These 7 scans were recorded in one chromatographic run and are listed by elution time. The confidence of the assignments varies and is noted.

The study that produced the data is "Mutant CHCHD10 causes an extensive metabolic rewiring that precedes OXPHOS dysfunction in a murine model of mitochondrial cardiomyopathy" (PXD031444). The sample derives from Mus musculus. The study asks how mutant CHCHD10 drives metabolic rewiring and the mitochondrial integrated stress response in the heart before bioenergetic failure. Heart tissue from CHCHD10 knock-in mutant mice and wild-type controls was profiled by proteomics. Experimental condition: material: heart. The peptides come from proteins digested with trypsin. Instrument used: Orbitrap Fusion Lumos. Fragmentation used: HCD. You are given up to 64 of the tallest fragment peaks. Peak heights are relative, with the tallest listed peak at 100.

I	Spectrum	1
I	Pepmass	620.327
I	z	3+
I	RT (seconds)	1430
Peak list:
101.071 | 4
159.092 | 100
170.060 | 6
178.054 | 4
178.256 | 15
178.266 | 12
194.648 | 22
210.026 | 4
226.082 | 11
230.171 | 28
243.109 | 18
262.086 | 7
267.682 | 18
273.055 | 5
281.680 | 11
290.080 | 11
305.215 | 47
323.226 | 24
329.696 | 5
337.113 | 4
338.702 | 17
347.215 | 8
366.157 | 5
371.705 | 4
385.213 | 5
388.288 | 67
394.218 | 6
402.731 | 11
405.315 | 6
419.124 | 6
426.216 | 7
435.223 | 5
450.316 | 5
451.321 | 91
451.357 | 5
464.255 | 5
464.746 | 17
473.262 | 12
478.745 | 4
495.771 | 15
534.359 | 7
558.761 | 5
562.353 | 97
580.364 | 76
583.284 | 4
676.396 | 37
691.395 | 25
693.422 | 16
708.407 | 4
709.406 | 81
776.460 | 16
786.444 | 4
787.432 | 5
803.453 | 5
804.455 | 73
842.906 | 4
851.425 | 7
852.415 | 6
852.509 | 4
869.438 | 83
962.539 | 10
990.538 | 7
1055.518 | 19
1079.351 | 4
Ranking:
1. K[TMTpro]ENQWC[Carbamidomethyl]EEK[TMTpro] (prob. 75%)
2. [TMTpro]-KENQWC[Carbamidomethyl]EEK[TMTpro] (prob. 20%)
Measured neutral mass: 1857.959 Da
Matched peaks for the leading candidate: y1 at 451.321 | y2 at 580.364 | y3 at 709.406 | y4 at 869.438 | y4^2 at 435.223 | y5 at 1055.518 | b2 at 562.353 | b2^2 at 281.680 | b3 at 676.396 | b3^2 at 338.702 | b4 at 804.455 | b4^2 at 402.731 | b5 at 990.538 | b5^2 at 495.771 | y3-H2O at 691.395 | y4-H2O at 851.425 | y4-NH3 at 852.415 | y4-H2O^2 at 426.216 | y6-H2O^2 at 583.284 | b3-H2O^2 at 329.696 | b4-H2O at 786.444 | b4-NH3 at 787.432 | b4-NH3^2 at 394.218 | a1 at 405.315 | a2 at 534.359 | a4 at 776.460 | a5 at 962.539 | NQ internal at 243.109 | C[Carbamidomethyl]E-CO internal at 262.086 | C[Carbamidomethyl]E internal at 290.080 | C[Carbamidomethyl]EE internal at 419.124 | immonium Q at 101.071 | immonium W at 159.092 | tag ion at 305.215

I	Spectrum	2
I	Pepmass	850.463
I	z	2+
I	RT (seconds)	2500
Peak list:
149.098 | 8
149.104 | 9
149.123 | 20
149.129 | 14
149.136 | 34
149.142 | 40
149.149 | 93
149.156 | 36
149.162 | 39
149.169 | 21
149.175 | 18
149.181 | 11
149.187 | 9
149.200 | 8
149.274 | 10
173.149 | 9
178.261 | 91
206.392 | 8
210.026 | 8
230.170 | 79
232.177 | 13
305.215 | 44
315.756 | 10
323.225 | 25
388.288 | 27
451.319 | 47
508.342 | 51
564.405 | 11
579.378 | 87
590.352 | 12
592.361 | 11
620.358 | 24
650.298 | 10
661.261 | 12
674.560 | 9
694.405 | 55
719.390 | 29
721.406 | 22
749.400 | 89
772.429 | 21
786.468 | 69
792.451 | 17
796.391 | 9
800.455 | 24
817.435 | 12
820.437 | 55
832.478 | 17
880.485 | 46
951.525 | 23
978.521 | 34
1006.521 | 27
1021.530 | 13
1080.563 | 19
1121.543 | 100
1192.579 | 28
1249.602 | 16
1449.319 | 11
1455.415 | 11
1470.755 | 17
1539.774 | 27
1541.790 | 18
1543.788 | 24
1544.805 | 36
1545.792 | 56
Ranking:
1. [TMTpro]-SK[Succinyl]EAWDAGK[TMTpro] (prob. 90%)
Measured neutral mass: 1698.911 Da
Order not fixed by the main ion series: S1-K2
Matched peaks: y1 at 451.319 | y2 at 508.342 | y3 at 579.378 | y4 at 694.405 | y5 at 880.485 | y6 at 951.525 | y7 at 1080.563 | b2 at 620.358 | b3 at 749.400 | b4 at 820.437 | b5 at 1006.521 | b6 at 1121.543 | b7 at 1192.579 | b8 at 1249.602 | a2 at 592.361 | a3 at 721.406 | a5 at 978.521 | tag ion at 305.215

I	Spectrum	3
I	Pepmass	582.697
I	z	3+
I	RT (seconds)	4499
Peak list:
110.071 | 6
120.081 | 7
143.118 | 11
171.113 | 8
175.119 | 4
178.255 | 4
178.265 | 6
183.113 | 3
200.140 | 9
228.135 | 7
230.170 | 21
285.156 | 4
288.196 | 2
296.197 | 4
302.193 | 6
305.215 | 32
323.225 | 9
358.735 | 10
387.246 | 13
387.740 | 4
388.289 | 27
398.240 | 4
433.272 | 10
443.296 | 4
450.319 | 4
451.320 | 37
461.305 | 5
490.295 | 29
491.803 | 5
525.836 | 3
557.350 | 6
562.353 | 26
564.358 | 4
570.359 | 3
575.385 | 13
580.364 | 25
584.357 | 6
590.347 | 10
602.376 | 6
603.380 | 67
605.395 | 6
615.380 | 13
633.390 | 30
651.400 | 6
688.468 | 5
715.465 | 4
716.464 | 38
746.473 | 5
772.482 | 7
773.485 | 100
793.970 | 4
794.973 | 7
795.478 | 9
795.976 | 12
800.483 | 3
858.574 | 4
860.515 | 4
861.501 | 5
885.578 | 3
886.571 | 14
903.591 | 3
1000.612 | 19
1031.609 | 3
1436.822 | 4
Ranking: no peptide assigned
Measured neutral mass: 1745.069 Da

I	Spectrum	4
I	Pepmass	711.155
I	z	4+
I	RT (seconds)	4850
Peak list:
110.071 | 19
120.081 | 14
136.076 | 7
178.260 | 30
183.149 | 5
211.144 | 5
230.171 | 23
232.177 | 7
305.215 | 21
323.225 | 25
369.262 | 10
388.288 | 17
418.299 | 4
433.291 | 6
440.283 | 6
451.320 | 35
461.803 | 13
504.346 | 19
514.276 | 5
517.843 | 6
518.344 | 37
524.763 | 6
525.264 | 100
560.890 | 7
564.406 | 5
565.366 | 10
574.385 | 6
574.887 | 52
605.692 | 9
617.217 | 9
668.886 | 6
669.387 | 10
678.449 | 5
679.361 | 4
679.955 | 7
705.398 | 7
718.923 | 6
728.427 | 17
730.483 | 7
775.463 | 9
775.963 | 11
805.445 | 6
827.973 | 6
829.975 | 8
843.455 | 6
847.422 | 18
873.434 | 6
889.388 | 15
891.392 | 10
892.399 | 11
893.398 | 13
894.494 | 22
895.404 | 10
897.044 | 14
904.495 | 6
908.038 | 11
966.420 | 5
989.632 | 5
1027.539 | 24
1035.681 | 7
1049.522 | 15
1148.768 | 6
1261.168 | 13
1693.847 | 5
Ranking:
1. [TMTpro]-K[TMTpro]QGLLPLTFADPSDYNK[TMTpro] and a sodium ion in place of a proton (+21.982 Da), position not fixed by the fragments (prob. 90%)
Measured neutral mass: 2840.591 Da
Matched peaks: y1 at 451.320 | y2 at 565.366 | y3 at 728.427 | y4 at 843.455 | y6 at 1027.539 | y6^2 at 514.276 | y12 at 1693.847 | y12^2 at 847.422 | b1^2 at 369.262 | b2^2 at 433.291 | b3^2 at 461.803 | b4 at 1035.681 | b4^2 at 518.344 | b5 at 1148.768 | b5^2 at 574.887 | b7^2 at 679.955 | b8^2 at 730.483 | b11^2 at 908.038 | immonium F at 120.081 | immonium Y at 136.076 | tag ion at 305.215

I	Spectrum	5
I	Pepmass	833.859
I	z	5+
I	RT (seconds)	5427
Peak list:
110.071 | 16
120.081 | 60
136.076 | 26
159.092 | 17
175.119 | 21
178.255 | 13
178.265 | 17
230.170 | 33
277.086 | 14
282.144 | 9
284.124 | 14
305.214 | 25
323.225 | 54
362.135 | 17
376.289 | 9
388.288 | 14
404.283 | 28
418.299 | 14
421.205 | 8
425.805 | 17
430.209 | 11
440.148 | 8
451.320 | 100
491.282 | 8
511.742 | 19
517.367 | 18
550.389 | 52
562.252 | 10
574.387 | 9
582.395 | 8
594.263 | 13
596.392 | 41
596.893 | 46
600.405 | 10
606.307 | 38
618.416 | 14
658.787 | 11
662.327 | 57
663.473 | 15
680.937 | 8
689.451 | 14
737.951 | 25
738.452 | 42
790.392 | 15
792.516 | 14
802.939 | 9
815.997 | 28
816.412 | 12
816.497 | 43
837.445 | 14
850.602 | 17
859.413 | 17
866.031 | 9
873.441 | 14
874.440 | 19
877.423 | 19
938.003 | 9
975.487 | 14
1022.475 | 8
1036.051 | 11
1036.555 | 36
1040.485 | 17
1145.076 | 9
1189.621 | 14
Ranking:
1. [TMTpro]-LK[TMTpro]PPFPADVGVFGC[Carbamidomethyl]PTTVANVETVAVSPTIC[Carbamidomethyl]RR picked at isotope +1 (prob. 35%)
2. [TMTpro]-LK[TMTpro]PPFPADVGVFGC[Carbamidomethyl]PTTVAN[Deamidated]VETVAVSPTIC[Carbamidomethyl]RR (prob. 15%)
Measured neutral mass: 4164.259 Da (M+1 peak)
Matched peaks for the leading candidate: y1 at 175.119 | y19^2 at 1036.051 | b1 at 418.299 | b2 at 850.602 | b2^2 at 425.805 | b5^2 at 596.392 | b8^2 at 737.951 | b10^2 at 815.997 | immonium F at 120.081 | tag ion at 305.214 | b5^2+i at 596.893 | b8^2+i at 738.452 | b10^2+i at 816.497 | y19^2+i at 1036.555

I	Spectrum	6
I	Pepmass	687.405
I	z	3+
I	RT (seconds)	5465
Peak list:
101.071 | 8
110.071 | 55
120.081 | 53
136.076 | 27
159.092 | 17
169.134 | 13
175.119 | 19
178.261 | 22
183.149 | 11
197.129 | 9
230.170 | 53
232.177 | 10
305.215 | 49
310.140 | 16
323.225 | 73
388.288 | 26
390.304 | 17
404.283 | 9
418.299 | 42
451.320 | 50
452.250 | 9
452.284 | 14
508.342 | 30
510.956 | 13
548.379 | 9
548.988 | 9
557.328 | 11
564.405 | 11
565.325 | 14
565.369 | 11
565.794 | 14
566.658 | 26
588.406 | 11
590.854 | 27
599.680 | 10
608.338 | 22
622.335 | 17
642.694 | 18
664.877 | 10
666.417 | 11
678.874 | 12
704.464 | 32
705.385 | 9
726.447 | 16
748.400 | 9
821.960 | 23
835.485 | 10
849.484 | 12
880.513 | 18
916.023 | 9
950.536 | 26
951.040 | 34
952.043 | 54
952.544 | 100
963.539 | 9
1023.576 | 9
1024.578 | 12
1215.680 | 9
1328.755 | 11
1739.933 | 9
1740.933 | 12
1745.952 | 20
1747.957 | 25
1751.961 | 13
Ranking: unassigned
Measured neutral mass: 2059.193 Da

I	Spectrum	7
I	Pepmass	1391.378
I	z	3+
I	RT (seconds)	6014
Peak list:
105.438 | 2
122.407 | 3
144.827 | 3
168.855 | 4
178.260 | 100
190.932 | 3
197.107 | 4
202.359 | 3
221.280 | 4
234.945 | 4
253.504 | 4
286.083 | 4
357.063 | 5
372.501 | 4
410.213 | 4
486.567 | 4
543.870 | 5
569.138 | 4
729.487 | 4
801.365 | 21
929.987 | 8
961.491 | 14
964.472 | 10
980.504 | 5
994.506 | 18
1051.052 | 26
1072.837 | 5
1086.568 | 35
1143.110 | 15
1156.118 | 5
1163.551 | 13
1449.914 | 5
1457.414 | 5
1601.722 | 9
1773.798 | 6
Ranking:
1. [TMTpro]-SEAWADNRLPLTEAELALIATPPEDSDMASLQQQR picked at isotope +1 (prob. 90%)
Measured neutral mass: 4171.112 Da (M+1 peak)
Order not fixed by the main ion series: S1-D6, N7-A14, A20-T21, P22-D25, S26-D27, M28-R35
Matched peaks: y8 at 961.491 | y10 at 1163.551 | y14 at 1601.722 | y14^2 at 801.365 | y16 at 1773.798 | b6 at 964.472 | b14^2 at 929.987 | b15^2 at 994.506 | b16^2 at 1051.052 | b17^2 at 1086.568 | b18^2 at 1143.110